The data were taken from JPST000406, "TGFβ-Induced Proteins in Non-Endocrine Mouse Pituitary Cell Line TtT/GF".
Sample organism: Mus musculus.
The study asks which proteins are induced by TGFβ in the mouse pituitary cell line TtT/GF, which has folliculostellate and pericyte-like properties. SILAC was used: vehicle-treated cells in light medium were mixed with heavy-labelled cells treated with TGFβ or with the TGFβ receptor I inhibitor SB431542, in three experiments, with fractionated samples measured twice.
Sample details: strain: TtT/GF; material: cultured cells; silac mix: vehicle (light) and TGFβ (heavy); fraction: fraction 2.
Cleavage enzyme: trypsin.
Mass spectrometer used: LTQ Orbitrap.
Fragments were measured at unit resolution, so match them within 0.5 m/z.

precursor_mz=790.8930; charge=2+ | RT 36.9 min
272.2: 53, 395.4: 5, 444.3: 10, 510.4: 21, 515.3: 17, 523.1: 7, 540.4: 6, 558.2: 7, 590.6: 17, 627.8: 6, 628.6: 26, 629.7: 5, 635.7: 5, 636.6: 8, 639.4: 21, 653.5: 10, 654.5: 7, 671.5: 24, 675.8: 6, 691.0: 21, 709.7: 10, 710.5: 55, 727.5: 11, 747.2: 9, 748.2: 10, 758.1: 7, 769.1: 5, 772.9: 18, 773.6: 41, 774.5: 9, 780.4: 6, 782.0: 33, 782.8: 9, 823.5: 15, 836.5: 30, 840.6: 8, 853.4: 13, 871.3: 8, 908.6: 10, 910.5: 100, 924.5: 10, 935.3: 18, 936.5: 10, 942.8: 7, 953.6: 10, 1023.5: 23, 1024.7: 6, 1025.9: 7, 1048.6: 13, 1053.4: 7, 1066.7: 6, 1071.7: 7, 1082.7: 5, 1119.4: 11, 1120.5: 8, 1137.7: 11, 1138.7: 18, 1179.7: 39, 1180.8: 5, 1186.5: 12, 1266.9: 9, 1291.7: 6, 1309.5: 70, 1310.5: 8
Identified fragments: y3 at 395.4, y4 at 510.4, y5 at 639.4, y6 at 710.5, y7 at 823.5, y8 at 910.5, y9 at 1023.5, y10 at 1138.7, y12^2+ at 691.0, b5 at 558.2, b6 at 671.5, b10 at 1071.7, b11 at 1186.5, b5-H2O at 540.4, b6-H2O at 653.5, b9-H2O at 924.5, parent-H2O^2+ at 782.0, y9 iso1 at 1024.7
Shortlist:
1. SLNQDISLAEDNQK(+6), 99%
Chemical formula: C58[13C]6H107N19O27
Precursor mass error: -4.5 ppm
Matched intensity: 39%
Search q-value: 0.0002
Protein match: Thyroid hormone receptor interactor 11 (Trip11, B2RY51)
Organism: Mus musculus
Order not fixed by the main ion series: S1-L2, N3-Q4, N12-K14